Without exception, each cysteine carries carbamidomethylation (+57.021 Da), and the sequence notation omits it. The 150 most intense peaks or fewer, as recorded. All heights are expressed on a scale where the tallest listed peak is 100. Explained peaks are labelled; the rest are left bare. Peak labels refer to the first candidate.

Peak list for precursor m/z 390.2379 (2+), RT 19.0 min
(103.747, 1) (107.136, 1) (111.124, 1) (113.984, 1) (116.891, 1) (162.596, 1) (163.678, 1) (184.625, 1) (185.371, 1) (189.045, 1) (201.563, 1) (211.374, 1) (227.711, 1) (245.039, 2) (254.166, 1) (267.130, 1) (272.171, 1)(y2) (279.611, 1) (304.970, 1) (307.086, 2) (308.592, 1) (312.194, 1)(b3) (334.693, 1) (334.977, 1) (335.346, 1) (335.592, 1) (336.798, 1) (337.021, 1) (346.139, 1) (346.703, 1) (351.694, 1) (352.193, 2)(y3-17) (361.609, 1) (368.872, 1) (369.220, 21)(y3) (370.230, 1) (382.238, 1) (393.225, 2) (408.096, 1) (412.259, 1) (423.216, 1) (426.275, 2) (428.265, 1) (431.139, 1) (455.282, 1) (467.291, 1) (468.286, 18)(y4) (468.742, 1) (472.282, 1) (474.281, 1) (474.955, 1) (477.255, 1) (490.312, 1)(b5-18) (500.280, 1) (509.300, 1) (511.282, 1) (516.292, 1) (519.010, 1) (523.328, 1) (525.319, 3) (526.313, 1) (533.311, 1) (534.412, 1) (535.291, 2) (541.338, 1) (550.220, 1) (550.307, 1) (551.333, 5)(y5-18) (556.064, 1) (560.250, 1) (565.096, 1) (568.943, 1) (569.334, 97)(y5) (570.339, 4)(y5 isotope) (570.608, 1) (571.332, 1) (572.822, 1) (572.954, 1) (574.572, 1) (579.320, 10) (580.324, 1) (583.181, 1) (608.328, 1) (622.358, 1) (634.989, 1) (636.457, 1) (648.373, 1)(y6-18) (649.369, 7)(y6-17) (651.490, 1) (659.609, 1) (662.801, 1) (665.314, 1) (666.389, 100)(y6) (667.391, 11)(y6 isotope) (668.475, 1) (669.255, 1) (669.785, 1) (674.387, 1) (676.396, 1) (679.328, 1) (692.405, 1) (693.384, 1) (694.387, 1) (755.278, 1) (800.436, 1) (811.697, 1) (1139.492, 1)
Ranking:
1. LPTVPRP: secure
Error: -11.4 ppm
Cleavages seen: 5 of 6
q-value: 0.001
Species: Periconia digitata
Observed mass: 778.461 Da
Cleavage: one end was not made by the enzyme
Residues whose order the peaks leave open: R6-P7

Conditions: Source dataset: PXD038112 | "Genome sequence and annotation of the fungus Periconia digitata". Organism: Periconia digitata. The enzyme used for digestion was trypsin. Data acquired on timsTOF Pro.